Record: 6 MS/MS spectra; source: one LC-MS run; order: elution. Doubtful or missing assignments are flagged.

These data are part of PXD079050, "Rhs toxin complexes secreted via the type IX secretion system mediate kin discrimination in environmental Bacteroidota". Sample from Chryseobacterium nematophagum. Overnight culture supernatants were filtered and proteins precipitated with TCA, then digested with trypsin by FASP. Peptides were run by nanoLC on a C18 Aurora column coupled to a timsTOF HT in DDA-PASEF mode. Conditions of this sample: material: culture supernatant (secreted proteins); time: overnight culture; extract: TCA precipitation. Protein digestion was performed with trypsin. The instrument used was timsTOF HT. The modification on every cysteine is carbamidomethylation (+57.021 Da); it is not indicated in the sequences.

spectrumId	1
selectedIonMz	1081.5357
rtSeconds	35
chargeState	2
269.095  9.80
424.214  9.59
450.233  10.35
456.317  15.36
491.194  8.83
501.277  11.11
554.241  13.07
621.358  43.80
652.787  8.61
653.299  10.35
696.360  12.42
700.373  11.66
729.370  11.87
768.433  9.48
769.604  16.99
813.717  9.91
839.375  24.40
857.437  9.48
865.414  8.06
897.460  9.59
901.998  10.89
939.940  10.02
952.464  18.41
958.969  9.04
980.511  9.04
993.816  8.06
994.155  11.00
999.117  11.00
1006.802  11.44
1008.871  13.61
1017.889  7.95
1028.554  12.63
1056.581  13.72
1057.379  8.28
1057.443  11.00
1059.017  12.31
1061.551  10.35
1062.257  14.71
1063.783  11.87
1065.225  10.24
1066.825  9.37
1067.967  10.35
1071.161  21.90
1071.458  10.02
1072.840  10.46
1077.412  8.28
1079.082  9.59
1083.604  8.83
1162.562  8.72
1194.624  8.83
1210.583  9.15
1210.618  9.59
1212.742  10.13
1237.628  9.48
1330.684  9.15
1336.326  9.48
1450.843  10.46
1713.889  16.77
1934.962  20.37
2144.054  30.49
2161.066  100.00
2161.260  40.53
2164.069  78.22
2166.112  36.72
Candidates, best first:
1) DLGYFGWLQNAEFPLYTK (confidence 90%)
Residues the ladder does not order: D1-Y4, F5-G6, Q9-A11, P14-K18
Ion assignments: y5 at 621.358 | y6 at 768.433 | y7 at 897.460 | y10 at 1210.618 | y14 at 1713.889 | y14^2+ at 857.437 | b6 at 653.299 | b7 at 839.375 | b8 at 952.464 | y16-17^2+ at 958.969

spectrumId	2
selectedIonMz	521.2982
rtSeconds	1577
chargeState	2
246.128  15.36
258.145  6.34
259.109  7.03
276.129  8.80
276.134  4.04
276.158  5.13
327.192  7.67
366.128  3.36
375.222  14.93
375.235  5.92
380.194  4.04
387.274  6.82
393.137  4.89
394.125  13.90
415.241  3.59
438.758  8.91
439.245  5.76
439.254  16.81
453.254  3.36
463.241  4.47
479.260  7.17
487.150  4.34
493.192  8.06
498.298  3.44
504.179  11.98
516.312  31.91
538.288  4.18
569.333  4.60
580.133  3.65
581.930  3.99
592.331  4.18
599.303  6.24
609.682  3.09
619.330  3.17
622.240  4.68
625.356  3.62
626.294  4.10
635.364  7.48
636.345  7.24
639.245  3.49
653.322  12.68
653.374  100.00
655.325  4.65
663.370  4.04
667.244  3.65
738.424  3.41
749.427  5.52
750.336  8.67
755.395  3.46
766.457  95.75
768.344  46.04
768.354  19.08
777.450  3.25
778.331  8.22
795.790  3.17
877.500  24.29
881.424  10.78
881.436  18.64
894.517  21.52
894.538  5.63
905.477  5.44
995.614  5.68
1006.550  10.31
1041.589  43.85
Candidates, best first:
1) FQLHEVIR (confidence 99%)
Protein: starch synthase (D1631_15570, A0A3M7LAJ4) | Residues: 55-62 | Residues the ladder does not order: V6-R8
Ion assignments: y3 at 387.274 | y4 at 516.312 | y5 at 653.374 | y5^2+ at 327.192 | y6 at 766.457 | y7 at 894.517 | b2 at 276.134 | b5 at 655.325 | y4-18 at 498.298 | y5-18 at 635.364 | y5-17 at 636.345 | y6-17 at 749.427 | y6-17^2+ at 375.222 | y7-17 at 877.500 | y7-18^2+ at 438.758 | y7-17^2+ at 439.245 | b2-17 at 259.109 | parent at 1041.589 | int. LHE at 380.194 | int. LHEV at 479.260

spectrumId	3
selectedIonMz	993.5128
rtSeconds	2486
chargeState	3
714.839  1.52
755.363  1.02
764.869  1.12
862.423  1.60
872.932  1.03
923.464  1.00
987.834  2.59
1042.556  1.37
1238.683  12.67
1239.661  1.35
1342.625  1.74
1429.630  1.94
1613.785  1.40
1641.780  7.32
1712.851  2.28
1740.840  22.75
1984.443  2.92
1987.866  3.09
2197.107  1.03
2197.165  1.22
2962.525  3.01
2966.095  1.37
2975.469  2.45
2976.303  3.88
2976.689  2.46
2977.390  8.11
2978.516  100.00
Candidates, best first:
1) VIHGGQHHESTTGSVNVPVFLTSTFAQK (confidence 60%)
Ion assignments: y9 at 1042.556 | y11 at 1238.683 | b14^2+ at 714.839 | b16 at 1641.780 | b17 at 1740.840 | b21 at 2197.107 | b15-18^2+ at 755.363 | b17-17^2+ at 862.423 | a16 at 1613.785 | a17 at 1712.851 | parent-17^3+ at 987.834 | parent at 2978.516

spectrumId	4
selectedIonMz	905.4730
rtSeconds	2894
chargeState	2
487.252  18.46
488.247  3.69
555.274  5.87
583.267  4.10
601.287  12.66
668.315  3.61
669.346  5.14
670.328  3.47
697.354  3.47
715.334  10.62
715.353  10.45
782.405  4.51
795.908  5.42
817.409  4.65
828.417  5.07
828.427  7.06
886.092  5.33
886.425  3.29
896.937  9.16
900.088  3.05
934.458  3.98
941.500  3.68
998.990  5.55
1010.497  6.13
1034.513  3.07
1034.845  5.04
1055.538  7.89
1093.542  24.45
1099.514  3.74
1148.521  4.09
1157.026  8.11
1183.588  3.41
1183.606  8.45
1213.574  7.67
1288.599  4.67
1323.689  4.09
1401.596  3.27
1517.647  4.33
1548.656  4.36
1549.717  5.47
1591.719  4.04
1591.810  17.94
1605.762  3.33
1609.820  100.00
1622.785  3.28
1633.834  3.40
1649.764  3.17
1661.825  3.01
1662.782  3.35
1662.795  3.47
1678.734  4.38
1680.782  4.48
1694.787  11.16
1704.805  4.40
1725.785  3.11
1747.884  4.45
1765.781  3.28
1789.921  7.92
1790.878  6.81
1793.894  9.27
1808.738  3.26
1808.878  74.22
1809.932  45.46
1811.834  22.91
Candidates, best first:
1) SLPTDLQNLINNPENK (confidence 99%)
Residues the ladder does not order: S1-L2, P3-L6, P13-K16
Ion assignments: y4 at 487.252 | y5 at 601.287 | y6 at 715.334 | y7 at 828.417 | y8 at 941.500 | y9 at 1055.538 | y10 at 1183.606 | y14 at 1609.820 | b12 at 1323.689 | y12-18^2+ at 697.354 | y14-18 at 1591.810 | parent at 1809.932 | int. PTDLQ at 555.274

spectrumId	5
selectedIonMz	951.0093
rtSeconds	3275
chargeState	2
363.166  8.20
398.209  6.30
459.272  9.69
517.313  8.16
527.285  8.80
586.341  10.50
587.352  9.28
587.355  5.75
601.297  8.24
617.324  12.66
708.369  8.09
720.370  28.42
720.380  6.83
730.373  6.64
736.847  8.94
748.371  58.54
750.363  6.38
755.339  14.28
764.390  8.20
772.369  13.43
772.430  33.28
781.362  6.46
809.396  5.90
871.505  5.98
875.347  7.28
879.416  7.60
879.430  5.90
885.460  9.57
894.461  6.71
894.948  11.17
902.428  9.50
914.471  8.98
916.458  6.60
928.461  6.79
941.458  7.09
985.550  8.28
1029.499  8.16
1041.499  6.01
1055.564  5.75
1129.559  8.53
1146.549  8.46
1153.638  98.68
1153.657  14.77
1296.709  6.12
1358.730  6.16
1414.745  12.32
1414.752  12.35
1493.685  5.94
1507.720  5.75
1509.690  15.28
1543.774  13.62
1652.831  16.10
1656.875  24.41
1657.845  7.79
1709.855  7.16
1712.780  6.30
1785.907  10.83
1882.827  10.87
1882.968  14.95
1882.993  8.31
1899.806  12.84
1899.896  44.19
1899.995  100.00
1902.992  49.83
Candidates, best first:
1) IMLEGGFPANVANAIEVR (confidence 99%)
Protein: SusF/SusE family outer membrane protein (D1632_09155, A0A3M7LAJ1) | Residues: 109-126 | Residues the ladder does not order: P8-A9, A12-N13, A14-R18
Ion assignments: y5 at 587.352 | y7 at 772.430 | y8 at 871.505 | y9 at 985.550 | y11 at 1153.638 | y14 at 1414.745 | y15 at 1543.774 | y16 at 1656.875 | y17^2+ at 894.461 | b6 at 601.297 | b7 at 748.371 | b9 at 916.458 | b11 at 1129.559 | y17-18^2+ at 885.460 | b7-18 at 730.373 | b17-17 at 1709.855 | a7 at 720.380

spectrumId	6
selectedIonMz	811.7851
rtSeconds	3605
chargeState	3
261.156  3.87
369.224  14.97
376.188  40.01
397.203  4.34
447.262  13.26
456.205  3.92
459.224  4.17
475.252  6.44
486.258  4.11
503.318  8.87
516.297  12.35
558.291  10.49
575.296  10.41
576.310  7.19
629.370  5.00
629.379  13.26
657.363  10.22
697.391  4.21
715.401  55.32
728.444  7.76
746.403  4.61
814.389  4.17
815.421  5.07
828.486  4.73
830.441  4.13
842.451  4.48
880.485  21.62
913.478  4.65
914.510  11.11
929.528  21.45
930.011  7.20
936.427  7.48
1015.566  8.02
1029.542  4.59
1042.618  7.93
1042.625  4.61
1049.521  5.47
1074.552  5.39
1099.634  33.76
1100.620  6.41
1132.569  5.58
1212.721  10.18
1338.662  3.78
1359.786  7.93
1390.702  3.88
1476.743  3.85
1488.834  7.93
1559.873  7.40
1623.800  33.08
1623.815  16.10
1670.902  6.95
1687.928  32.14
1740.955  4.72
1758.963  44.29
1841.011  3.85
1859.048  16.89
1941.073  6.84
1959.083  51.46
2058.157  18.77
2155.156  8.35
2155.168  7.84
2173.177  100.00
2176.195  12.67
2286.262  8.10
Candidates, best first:
1) FIDVTVAQAEFLGLTIPDKDLK (confidence 99%)
Residues the ladder does not order: P17-D18, K19-K22
Ion assignments: y4 at 503.318 | y6 at 715.401 | y7 at 828.486 | y8 at 929.528 | y9 at 1042.618 | y10 at 1099.634 | y11 at 1212.721 | y12 at 1359.786 | y13 at 1488.834 | y14 at 1559.873 | y15 at 1687.928 | y16 at 1758.963 | y18 at 1959.083 | y19 at 2058.157 | y20 at 2173.177 | y21 at 2286.262 | b2 at 261.156 | b3 at 376.188 | b4 at 475.252 | b5 at 576.310 | b7 at 746.403 | b10 at 1074.552 | y6-18 at 697.391 | y15-17 at 1670.902 | y16-18 at 1740.955 | y17-17 at 1841.011 | y18-18 at 1941.073 | y20-18 at 2155.168 | b5-18 at 558.291 | b6-18 at 657.363 | a4 at 447.262